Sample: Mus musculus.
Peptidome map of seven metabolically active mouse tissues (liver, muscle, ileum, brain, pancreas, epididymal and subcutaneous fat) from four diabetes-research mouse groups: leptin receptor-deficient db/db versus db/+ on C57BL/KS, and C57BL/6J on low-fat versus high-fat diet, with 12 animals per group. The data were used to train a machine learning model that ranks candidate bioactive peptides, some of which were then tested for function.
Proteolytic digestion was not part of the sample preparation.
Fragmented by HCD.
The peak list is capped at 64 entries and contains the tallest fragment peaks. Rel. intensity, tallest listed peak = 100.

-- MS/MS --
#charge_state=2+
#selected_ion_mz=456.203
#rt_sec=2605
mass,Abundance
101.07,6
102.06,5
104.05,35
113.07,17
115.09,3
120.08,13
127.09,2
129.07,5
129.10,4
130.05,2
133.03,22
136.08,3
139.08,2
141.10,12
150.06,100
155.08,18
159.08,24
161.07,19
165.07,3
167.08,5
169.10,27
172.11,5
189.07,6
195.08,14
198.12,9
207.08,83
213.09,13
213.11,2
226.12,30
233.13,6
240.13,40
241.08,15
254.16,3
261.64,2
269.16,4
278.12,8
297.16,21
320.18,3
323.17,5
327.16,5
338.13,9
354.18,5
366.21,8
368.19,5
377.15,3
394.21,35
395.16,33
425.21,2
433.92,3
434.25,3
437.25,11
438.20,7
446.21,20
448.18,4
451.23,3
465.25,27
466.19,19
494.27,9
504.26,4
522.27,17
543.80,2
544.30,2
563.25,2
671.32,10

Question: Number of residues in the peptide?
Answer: Residue count: 10.

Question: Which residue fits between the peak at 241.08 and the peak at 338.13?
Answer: The gap is 97.05, which matches proline (P), residue mass 97.05.

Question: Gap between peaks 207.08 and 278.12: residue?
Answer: gap=71.04; residue=alanine (A); residue mass=71.04

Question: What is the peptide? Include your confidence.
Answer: (-17.03)-QEPGAPAAGM
Posterior probability: 99%

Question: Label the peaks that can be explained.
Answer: imm Q = 101.07; imm E = 102.06; imm M = 104.05; int(PG-CO) = 127.09; int(GA) = 129.07; int(AP-CO) = 141.10; y1 = 150.06; int(PG) = 155.08; int(AP) = 169.10; y2-H2O = 189.07; y2 = 207.08; a2 = 213.09; int(PGA) = 226.12; int(APA) = 240.13; b2 = 241.08; y3 = 278.12; int(GAPA) = 297.16; int(PGAP) = 323.17; b3 = 338.13; b4-H2O = 377.15; int(PGAPA) = 394.21; b4 = 395.16; a5 = 438.20; y5 = 446.21; b5-H2O = 448.18; int(PGAPAA) = 465.25; b5 = 466.19; b6 = 563.25; y8 = 671.32